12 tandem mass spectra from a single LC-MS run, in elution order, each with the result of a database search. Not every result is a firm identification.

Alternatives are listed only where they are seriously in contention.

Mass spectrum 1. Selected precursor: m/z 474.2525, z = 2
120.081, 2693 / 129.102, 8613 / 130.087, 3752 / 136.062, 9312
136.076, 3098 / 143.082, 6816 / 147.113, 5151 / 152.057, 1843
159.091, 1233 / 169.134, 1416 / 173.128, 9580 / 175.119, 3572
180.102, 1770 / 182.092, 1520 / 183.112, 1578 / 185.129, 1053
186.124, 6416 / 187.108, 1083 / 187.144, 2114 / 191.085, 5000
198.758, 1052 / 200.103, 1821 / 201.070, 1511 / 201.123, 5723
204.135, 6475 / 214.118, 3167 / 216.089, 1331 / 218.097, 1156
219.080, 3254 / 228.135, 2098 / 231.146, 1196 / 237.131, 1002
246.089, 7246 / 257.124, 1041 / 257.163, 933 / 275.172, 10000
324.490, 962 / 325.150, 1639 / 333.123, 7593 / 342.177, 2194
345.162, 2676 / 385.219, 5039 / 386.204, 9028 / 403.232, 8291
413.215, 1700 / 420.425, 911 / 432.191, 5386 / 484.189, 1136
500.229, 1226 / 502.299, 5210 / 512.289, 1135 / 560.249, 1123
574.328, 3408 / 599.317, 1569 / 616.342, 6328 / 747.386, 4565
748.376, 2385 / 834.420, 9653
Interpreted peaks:
129.102: y1-H2O
130.087: y1-NH3
147.113: y1
173.128: a2
183.112: b2-H2O
186.124: y2-H2O
187.108: y2-NH3
191.085: internal SM-CO
200.103: internal QA
201.070: internal SM-H2O
201.123: b2
204.135: y2
214.118: internal NV
218.097: internal MN-CO
219.080: internal SM
228.135: internal VQ
246.089: internal MN
257.124: internal QAG
257.163: y3-H2O
275.172: y3
333.123: internal SMN
342.177: internal NVQ
345.162: internal MNV
385.219: y4-H2O
386.204: y4-NH3
403.232: y4
413.215: internal NVQA
432.191: internal SMNV
502.299: y5
599.317: y6-NH3
616.342: y6
747.386: y7
834.420: y8
Best candidate: ISMNVQAGK (almost certain)
Protein match: Exported protein (PMI1739, B4EZ36); Precursor neutral mass: 946.490 Da

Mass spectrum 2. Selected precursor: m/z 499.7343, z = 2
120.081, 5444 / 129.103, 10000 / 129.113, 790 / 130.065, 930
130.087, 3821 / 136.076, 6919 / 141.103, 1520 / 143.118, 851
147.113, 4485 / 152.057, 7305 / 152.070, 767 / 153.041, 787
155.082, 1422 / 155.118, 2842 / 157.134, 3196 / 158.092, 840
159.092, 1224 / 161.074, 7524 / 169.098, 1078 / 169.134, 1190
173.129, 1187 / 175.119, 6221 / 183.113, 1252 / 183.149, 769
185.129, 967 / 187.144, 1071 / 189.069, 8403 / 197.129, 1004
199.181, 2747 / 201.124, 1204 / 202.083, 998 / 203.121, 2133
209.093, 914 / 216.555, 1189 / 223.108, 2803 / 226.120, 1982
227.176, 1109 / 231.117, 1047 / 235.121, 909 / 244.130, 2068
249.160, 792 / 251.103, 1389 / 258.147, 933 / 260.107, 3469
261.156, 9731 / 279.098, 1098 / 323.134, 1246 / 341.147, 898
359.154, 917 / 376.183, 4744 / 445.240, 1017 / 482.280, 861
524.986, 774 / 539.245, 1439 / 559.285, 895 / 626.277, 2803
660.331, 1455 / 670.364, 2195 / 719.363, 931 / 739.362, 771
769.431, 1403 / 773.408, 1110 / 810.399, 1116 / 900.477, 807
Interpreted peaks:
129.103: y1-H2O
130.087: y1-NH3
136.076: Imm-Y
147.113: y1
161.074: a2
189.069: b2
244.130: y2-NH3
260.107: b3
261.156: y2
359.154: y3-NH3
376.183: y3
539.245: y4
626.277: y5
739.362: y6
810.399: y7
Best candidate: GMAISYN(+0.98)NK (highly likely)
Protein match: Elongation factor P-like protein (PMI0835, B4ETA2); Precursor neutral mass: 997.454 Da

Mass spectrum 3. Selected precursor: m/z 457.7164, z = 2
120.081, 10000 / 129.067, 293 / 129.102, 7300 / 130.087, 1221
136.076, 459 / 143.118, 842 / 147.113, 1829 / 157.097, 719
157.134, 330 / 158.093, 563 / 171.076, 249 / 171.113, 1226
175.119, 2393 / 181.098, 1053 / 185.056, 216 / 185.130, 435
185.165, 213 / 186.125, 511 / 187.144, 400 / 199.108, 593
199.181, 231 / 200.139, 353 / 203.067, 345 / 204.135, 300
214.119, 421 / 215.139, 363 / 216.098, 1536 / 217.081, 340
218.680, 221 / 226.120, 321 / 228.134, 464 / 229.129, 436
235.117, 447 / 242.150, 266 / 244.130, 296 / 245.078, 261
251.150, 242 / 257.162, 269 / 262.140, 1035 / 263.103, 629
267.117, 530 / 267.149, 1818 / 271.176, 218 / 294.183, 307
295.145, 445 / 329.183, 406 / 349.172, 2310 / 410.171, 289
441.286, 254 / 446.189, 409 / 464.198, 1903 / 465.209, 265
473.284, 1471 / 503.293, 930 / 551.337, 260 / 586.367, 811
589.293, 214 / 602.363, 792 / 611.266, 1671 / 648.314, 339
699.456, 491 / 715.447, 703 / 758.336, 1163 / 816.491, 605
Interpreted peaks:
120.081: Imm-F
129.102: a2
130.087: y1-NH3
147.113: y1
157.097: b2
185.056: internal DS-H2O
203.067: internal DS
244.130: y2-H2O
262.140: y2
263.103: internal FD
267.149: internal FF-CO
295.145: internal FF
349.172: y3
410.171: internal FFD
446.189: y4-H2O
464.198: y4
611.266: y5
758.336: y6
Best candidate: GVFFDSDK (almost certain)
Protein match: DNA-directed RNA polymerase subunit beta (rpoB, B4EYU9); Precursor neutral mass: 913.418 Da

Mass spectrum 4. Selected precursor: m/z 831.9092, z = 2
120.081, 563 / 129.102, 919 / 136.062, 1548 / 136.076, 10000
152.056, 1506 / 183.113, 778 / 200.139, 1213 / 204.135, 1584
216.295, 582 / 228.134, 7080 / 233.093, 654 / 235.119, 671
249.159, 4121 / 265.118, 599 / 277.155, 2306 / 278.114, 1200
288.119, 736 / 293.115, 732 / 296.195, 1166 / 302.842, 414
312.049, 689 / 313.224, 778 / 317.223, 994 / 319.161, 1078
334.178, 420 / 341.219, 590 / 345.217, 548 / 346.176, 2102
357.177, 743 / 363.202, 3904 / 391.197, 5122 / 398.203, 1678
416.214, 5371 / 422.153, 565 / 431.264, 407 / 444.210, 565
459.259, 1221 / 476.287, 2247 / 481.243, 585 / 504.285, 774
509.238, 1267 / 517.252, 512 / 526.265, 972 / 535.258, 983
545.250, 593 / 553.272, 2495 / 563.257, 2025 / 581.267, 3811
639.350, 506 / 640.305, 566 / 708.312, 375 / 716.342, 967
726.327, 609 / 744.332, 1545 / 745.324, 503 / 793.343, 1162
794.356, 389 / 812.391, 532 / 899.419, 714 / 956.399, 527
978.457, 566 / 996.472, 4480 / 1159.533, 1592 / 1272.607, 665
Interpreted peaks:
129.102: y1-H2O
136.076: Imm-Y
200.139: a3
204.135: y2
228.134: b3
235.119: internal HP
249.159: internal IY-CO
277.155: internal IY
319.161: y3
334.178: internal GIY
357.177: internal PSTA
363.202: a4
391.197: b4
398.203: y4-H2O
416.214: y4
444.210: internal PSTAS
476.287: a5
504.285: b5
553.272: y5
581.267: internal PSTASH
640.305: y6
812.391: y8
899.419: y9
978.457: y10-H2O
996.472: y10
1159.533: y11
Best candidate: GGIYIYPSTASHPN(+0.98)GK (almost certain)
Protein match: Fructose-1,6-bisphosphatase class 1 (fbp, B4F298); Precursor neutral mass: 1661.804 Da

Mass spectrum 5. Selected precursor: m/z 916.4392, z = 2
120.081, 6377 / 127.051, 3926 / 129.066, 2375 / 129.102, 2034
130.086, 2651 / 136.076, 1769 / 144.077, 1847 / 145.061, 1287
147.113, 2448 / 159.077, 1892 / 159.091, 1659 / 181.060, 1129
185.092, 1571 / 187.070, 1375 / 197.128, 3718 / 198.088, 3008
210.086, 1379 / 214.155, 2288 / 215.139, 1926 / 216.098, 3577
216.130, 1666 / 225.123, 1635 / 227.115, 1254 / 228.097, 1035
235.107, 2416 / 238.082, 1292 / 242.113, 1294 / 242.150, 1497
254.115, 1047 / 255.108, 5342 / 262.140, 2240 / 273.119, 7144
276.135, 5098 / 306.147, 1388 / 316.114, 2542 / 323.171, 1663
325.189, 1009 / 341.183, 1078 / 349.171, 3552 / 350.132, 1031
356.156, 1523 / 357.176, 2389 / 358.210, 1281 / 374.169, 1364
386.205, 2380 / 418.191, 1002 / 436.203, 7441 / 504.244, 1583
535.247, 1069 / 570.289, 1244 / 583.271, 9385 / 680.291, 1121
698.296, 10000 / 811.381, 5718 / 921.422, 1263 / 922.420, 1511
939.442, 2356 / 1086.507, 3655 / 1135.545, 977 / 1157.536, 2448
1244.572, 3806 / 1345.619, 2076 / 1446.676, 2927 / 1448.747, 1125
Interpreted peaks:
120.081: Imm-F
127.051: b2-H2O
129.102: y1-H2O
130.086: y1-NH3
145.061: b2
147.113: y1
159.077: internal SA
197.128: internal LT-H2O
198.088: internal SQ-H2O
214.155: internal QL-CO
215.139: internal LT
216.098: internal SQ
235.107: internal FS
242.150: internal QL
255.108: b3-H2O
262.140: y2
273.119: b3
276.135: internal FQ
306.147: internal SAF
349.171: y3
350.132: internal DFS
357.176: internal QID
358.210: a4
386.205: b4
418.191: y4-H2O
436.203: y4
504.244: internal FQID
535.247: y9-NH3++
570.289: b6-H2O
583.271: y5
680.291: y6-H2O
698.296: y6
811.381: y7
921.422: y8-H2O
922.420: y8-NH3
939.442: y8
1086.507: y9
1157.536: y10
1244.572: y11
1345.619: y12
1446.676: y13
Best candidate: GSQLTTSAFQIDFSSDK (almost certain)
Protein match: Exported protein (PMI1297, B4EVY8); Precursor neutral mass: 1830.864 Da

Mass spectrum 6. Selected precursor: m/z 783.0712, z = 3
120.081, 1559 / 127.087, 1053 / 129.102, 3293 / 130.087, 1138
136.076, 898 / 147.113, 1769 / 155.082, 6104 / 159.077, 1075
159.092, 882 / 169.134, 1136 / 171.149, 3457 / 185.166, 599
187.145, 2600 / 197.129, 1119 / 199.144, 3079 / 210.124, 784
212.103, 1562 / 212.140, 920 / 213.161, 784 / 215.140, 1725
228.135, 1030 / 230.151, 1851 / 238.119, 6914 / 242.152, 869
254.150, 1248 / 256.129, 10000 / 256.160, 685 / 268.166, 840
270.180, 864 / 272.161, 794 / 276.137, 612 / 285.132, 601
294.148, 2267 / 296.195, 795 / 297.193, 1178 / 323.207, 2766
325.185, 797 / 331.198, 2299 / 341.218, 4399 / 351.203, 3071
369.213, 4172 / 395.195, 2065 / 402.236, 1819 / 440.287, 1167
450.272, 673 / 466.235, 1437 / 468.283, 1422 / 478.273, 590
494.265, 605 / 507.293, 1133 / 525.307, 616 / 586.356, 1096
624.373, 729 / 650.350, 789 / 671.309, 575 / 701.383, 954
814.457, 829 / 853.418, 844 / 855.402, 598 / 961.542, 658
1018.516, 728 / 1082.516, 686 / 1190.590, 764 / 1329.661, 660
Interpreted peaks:
120.081: Imm-F
127.087: a2
129.102: y1-H2O
130.087: y1-NH3
147.113: y1
155.082: b2
159.077: internal GT
185.166: internal IV-CO
187.145: internal TI-CO
197.129: internal TI-H2O
213.161: internal IV
215.140: internal TI
228.135: a3
230.151: y2-CH4SO
238.119: b3-H2O
254.150: internal GTI-H2O
256.129: b3
270.180: internal IVG
272.161: internal GTI
276.137: y2-H2O
294.148: y2
331.198: y3-CH4SO
341.218: a4
351.203: b4-H2O
369.213: b4
395.195: y3
402.236: y4-CH4SO
440.287: a5
450.272: b5-H2O
466.235: y4
468.283: b5
507.293: b6-H2O
525.307: b6
586.356: y6-CH4SO
624.373: b7
650.350: y6
701.383: y7-CH4SO
853.418: y17-H2O++
1018.516: b22-H2O++
Best candidate: PGTIVGVGTGSTASHFIDALATM(+15.99)K (highly likely)
Protein match: Ribose-5-phosphate isomerase A (rpiA, B4F0Q0); Precursor neutral mass: 2346.192 Da

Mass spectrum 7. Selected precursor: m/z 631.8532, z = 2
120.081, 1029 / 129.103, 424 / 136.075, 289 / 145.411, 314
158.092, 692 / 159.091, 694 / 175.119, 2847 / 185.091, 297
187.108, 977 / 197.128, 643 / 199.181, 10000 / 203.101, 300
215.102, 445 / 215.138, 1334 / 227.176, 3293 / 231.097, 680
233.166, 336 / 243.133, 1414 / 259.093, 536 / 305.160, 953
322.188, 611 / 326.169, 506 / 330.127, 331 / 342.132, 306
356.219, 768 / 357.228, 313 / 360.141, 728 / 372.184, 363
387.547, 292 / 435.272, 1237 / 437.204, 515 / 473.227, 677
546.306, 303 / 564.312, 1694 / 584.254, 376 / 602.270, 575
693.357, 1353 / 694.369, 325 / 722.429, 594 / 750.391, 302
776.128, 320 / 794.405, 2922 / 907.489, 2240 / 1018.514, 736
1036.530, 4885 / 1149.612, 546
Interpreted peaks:
120.081: Imm-F
158.092: y1-NH3
175.119: y1
197.128: internal LT-H2O
199.181: a2
203.101: internal TE-CO
215.138: internal LT
227.176: b2
231.097: internal TE
243.133: internal IE
259.093: internal EE
305.160: y2-NH3
322.188: y2
342.132: internal TEE-H2O
356.219: b3
360.141: internal TEE
435.272: y3
473.227: internal ELTE
546.306: y4-H2O
564.312: y4
693.357: y5
794.405: y6
907.489: y7
1018.514: y8-H2O
1036.530: y8
1149.612: y9
Best candidate: LIELTEELFR (almost certain)
Protein match: Lysine--tRNA ligase (lysS, B4F0M6); Precursor neutral mass: 1261.692 Da

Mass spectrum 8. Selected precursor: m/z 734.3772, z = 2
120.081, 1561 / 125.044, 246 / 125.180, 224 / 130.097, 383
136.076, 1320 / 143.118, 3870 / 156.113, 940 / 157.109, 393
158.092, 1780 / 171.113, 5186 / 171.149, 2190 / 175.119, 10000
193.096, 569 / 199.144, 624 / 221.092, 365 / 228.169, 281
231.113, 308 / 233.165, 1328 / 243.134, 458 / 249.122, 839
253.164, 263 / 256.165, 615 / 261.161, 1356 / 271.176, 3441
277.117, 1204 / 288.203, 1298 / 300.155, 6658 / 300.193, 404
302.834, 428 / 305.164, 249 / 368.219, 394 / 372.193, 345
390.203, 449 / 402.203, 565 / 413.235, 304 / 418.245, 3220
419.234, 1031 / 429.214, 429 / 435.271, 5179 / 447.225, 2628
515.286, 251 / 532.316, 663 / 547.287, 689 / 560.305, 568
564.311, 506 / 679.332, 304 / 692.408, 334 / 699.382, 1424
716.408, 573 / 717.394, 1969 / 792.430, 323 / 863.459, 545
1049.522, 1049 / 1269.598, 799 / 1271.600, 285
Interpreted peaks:
120.081: Imm-F
136.076: Imm-Y
157.109: y1-H2O
158.092: y1-NH3
171.149: a2
175.119: y1
199.144: b2
228.169: a3
256.165: b3
372.193: internal ELF-H2O
390.203: internal ELF
419.234: b4
679.332: y5
792.430: y6
863.459: y7
1049.522: y9
1269.598: y11
Best candidate: VVGYGEALELFDR (almost certain)
Protein match: Phosphopentomutase (deoB, B4EWA2); Precursor neutral mass: 1466.740 Da

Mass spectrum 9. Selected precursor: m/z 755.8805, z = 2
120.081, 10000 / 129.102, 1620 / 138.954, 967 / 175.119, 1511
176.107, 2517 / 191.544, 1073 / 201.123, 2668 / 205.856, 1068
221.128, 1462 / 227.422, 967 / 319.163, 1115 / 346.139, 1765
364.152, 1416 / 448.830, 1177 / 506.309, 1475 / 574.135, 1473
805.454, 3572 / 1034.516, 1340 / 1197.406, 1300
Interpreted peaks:
120.081: Imm-F
175.119: y1
221.128: a2
346.139: b3-H2O
364.152: b3
506.309: y4
805.454: y7
1034.516: y9
Best candidate: FTDINDGIEALFR (highly likely)
Protein match: Bifunctional polymyxin resistance protein ArnA (arnA, B4ETL7); Precursor neutral mass: 1509.746 Da

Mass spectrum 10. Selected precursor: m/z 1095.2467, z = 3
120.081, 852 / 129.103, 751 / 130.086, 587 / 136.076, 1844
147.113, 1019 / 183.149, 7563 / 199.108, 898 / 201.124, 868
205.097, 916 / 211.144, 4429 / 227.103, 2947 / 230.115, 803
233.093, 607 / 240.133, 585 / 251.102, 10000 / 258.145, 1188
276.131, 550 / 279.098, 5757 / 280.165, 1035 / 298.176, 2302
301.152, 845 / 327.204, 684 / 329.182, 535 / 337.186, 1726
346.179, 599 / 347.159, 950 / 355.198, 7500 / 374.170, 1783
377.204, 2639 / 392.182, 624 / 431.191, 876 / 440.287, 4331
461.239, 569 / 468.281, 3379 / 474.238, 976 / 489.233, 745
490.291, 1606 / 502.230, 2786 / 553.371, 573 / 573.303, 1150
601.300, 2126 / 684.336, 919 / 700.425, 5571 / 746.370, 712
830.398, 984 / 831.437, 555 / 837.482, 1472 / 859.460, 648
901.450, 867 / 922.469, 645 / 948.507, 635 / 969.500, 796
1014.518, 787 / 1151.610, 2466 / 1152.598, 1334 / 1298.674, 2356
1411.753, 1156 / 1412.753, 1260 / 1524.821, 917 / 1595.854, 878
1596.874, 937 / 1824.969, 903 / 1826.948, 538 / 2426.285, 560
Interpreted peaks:
120.081: Imm-F
129.103: y1-H2O
130.086: y1-NH3
136.076: Imm-Y
147.113: y1
183.149: internal LP-CO
199.108: internal PE-CO
201.124: internal IS
205.097: internal FG
211.144: internal LP
227.103: internal PE
230.115: internal TQ
251.102: a2
258.145: y2-H2O
279.098: b2
280.165: internal PIS-H2O
298.176: internal PIS
301.152: internal TQA
329.182: internal VTQ
355.198: internal PISG
374.170: b3-H2O
377.204: y3
392.182: b3
431.191: internal PEFG
461.239: a4
468.281: internal PISGI
489.233: b4
490.291: y4
502.230: internal PEFGA
601.300: internal PEFGAV
700.425: y6
746.370: b7
837.482: y7
859.460: b8
948.507: y8-NH3
1151.610: y10
1298.674: y11
1411.753: y12
1412.753: y12 isotope
1524.821: y13
1595.854: y14
1824.969: y16
Best candidate: N(+0.98)YLPISGIPEFGAVTQALLFGEQHPIITEK (almost certain)
Protein match: Aminotransferase (aspC, B4EVB7); Precursor neutral mass: 3282.718 Da

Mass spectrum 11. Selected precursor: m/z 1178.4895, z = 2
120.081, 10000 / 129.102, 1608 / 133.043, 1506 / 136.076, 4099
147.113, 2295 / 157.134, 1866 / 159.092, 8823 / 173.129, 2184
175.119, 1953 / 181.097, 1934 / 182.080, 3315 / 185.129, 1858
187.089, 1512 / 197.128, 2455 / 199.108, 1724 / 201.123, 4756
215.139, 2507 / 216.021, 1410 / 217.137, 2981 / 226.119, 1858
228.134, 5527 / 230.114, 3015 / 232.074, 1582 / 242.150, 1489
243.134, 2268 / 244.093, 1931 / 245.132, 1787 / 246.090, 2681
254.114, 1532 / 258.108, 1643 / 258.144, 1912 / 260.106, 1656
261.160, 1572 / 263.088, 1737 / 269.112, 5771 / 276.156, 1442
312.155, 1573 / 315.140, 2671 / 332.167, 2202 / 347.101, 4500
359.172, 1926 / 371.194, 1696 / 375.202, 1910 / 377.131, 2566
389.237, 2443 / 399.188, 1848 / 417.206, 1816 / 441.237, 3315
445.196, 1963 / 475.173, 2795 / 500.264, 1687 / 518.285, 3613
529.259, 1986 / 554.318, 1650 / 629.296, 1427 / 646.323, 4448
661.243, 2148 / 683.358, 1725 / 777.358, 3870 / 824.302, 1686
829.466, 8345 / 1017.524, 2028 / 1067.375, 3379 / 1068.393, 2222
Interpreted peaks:
120.081: Imm-F
133.043: Imm-C(cam)
136.076: Imm-Y
159.092: Imm-W
182.080: y1
269.112: y2
315.140: b3
347.101: internal C(+57.02)AD
359.172: internal LNM
375.202: internal FLN
377.131: internal NMM
475.173: b4
661.243: b6
824.302: b7
1067.375: b9
Best candidate: AGWC(+57.02)ADYNEPSSFLNMMLSY (more likely than not)
Precursor neutral mass: 2354.964 Da

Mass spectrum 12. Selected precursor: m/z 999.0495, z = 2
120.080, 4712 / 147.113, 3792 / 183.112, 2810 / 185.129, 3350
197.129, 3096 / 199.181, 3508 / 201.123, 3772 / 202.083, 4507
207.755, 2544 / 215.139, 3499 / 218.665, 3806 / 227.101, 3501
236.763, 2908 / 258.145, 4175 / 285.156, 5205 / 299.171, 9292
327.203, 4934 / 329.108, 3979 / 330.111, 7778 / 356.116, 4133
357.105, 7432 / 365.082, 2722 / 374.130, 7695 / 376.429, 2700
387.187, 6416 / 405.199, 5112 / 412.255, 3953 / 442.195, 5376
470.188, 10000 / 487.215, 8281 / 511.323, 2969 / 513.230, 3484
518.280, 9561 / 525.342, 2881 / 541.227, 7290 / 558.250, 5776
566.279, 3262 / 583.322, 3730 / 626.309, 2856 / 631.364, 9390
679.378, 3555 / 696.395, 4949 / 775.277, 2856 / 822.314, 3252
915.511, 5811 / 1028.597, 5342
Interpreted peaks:
147.113: y1
185.129: internal IA
202.083: internal SN
258.145: y2-H2O
285.156: internal ANV
299.171: internal NIA
327.203: internal NVI
356.116: b4-H2O
357.105: b4-NH3
374.130: b4
387.187: y3-H2O
405.199: y3
412.255: internal NIAL
470.188: b5-NH3
487.215: b5
518.280: y4
541.227: b6-NH3
558.250: b6
631.364: y5
915.511: y8
1028.597: y9
Best candidate: N(+0.98)GSNIALLNAIANVIIEEK (more likely than not); or NGSN(+0.98)IALLNAIANVIIEEK (less likely)
The doubt is over which residue is modified.
Precursor neutral mass: 1996.084 Da

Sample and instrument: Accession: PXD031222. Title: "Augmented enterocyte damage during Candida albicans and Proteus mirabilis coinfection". The study's record names Candida albicans and Proteus mirabilis HI4320. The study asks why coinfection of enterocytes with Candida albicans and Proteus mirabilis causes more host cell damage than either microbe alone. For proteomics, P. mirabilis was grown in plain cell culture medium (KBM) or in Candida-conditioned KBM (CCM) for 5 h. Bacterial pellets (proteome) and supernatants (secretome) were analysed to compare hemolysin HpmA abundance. Sample conditions: strain: HI4320; medium: KBM cell culture medium; treatment: none (unconditioned medium); time: 5 h. Proteolysis was carried out with trypsin. The mass spectrometer was Q Exactive HF.